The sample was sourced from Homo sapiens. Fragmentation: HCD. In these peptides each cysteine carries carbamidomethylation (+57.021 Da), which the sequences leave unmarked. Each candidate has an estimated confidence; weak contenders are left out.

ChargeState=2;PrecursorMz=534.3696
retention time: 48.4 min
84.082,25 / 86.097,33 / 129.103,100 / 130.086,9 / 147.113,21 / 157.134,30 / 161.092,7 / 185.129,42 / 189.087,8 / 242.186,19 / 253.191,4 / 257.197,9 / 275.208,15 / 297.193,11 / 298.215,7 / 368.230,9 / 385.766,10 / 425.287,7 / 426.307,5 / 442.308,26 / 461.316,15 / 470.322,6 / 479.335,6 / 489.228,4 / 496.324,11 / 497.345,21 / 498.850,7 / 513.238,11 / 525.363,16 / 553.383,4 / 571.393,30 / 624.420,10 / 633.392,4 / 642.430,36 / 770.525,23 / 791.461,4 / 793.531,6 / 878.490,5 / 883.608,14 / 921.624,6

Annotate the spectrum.
147.113 -> y1; 275.208 -> y2; 571.393 -> y5; 642.430 -> y6; 770.525 -> y7; 385.766 -> y7^2+; 883.608 -> y8; 442.308 -> y8^2+; 498.850 -> y9^2+; 185.129 -> b2; 298.215 -> b3; 426.307 -> b4; 497.345 -> b5; 793.531 -> b8; 921.624 -> b9; 461.316 -> b9^2+; 129.103 -> y1-H2O; 130.086 -> y1-NH3; 257.197 -> y2-H2O; 479.335 -> b5-H2O; 157.134 -> a2; 525.363 -> parent-H2O^2+; 242.186 -> LK internal; 297.193 -> KAP internal; 368.230 -> KAPA internal; 425.287 -> PAKK internal; 84.082 -> imm K-NH3; 86.097 -> imm L/I

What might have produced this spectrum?
ALLKAPAKKK (prob. 99%)

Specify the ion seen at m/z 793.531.
That peak, m/z 793.531, is b8: the first 8 residues (ALLKAPAK), charge 1+.